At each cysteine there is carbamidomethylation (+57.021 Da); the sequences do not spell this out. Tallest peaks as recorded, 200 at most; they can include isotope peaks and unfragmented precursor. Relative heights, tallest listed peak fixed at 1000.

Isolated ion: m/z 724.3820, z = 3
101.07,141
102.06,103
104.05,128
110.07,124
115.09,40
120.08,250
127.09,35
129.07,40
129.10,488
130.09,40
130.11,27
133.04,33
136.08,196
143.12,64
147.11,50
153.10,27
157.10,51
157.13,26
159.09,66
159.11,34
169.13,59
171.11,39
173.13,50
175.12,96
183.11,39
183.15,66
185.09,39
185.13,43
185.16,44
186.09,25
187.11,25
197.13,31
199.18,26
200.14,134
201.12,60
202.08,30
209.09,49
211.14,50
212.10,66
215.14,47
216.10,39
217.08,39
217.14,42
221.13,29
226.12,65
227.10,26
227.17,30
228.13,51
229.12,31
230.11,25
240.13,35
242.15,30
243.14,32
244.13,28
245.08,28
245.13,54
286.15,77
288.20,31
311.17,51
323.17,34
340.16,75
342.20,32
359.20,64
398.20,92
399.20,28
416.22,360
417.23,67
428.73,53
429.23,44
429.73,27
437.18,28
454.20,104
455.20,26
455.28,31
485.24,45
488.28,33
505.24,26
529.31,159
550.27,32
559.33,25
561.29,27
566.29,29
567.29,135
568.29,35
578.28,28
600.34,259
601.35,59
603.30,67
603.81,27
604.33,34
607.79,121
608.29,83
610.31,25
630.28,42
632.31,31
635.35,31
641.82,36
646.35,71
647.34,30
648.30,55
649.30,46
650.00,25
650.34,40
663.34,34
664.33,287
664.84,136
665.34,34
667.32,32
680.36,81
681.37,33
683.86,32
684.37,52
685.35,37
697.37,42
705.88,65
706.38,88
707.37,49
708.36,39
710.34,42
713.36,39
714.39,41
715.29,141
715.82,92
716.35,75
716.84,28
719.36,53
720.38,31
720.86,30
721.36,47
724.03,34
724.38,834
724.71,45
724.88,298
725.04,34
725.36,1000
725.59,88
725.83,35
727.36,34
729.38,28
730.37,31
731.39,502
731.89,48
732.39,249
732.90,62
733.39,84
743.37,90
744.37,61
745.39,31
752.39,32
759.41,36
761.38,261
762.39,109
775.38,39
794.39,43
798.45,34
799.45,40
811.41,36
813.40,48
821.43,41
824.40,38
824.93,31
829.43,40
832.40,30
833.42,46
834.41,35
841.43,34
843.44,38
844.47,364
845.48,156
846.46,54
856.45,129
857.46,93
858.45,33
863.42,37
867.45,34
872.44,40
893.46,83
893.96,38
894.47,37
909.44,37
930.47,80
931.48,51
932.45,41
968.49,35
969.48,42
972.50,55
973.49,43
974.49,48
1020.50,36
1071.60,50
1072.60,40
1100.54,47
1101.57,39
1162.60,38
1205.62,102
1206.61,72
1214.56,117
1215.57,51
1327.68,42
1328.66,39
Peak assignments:
- y1 +R, 175.12
- y3 +PS, 359.20
- y4 +G, 416.22
- y5 +L, 529.31
- y6 +A, 600.34
- y7 +M, 731.39
- y8 +L, 844.47
- y10 +NL, 1071.60
- y14^2+, 705.88
- b2 +SP, 185.09
- b4 +NV, 398.20
- b5 +S, 485.24
- b6 +Y, 648.30
- b7 +L, 761.38
- b10 +PGG, 972.50
- b11 +Q, 1100.54
- b13 +NL, 1327.68
- y4-NH3, 399.20
- y14-NH3^2+, 697.37
- b6-H2O, 630.28
- b7-H2O, 743.37
- a2, 157.10
- a7, 733.39
- precursor^3+, 724.38
- internal-PGG, 212.10
- internal-ALG, 242.15
- internal-PNV, 311.17
- internal-PGGQ, 340.16
- internal-PGGQN, 454.20
- internal-PGGQNL, 567.29
- imm Q, 101.07
- imm M, 104.05
- imm Y, 136.08
- y4 isotope, 417.23
- internal-PGGQNL isotope, 568.29
- y6 isotope, 601.35
- b6 isotope, 649.30
- y14^2+ isotope, 706.38
- precursor^3+ isotope, 724.71
- precursor^3+ 2nd isotope, 725.04
- y7 isotope, 732.39
- b7 isotope, 762.39
- b10 isotope, 973.49
- b10 2nd isotope, 974.49
- y10 isotope, 1072.60
What it could be:
#1 SPNVSYLPGGQNLLMALGPSR (confidence 99%)
PTMs: none
Elemental formula: C95H155N27O29S
Intensity explained: 37%
Bonds covered: 14 of 20
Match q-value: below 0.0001
Residues whose order the peaks leave open: S1-P2, N3-V4, P8-G10, N12-L13, P19-S20

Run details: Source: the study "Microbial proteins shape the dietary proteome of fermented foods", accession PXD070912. Conditions of this sample: material: tempeh; extract: SDS lysate, S-Trap tryptic peptides. Digestion protease: trypsin. Fragment spectra were generated by HCD and measured on Orbitrap Exploris 480.